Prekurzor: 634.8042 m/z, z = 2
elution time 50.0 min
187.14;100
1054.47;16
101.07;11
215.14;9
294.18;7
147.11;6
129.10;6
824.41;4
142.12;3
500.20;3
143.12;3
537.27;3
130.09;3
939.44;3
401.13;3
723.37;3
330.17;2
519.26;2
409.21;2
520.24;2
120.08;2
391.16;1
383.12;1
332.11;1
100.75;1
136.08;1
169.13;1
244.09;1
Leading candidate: TIDDTSVQDFK - near certain, 99%
Modifications: none | Elemental formula: C54H85N13O22 | Precursor mass error: +0.5 ppm | Backbone bonds with an ion: 8 of 10 | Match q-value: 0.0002 | Measured neutral mass: 1267.594 Da
Matched peaks: 101.07 = Imm-Q, 120.08 = Imm-F, 129.10 = y1-18, 130.09 = y1-17, 147.11 = y1, 187.14 = a2, 215.14 = b2, 244.09 = int(QD), 294.18 = y2, 330.17 = b3, 332.11 = int(DDT), 391.16 = int(QDF), 409.21 = y3, 519.26 = y4-18, 520.24 = y4-17, 537.27 = y4, 723.37 = y6, 824.41 = y7, 939.44 = y8, 1054.47 = y9

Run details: Protease: trypsin. Instrument for these spectra: Q Exactive.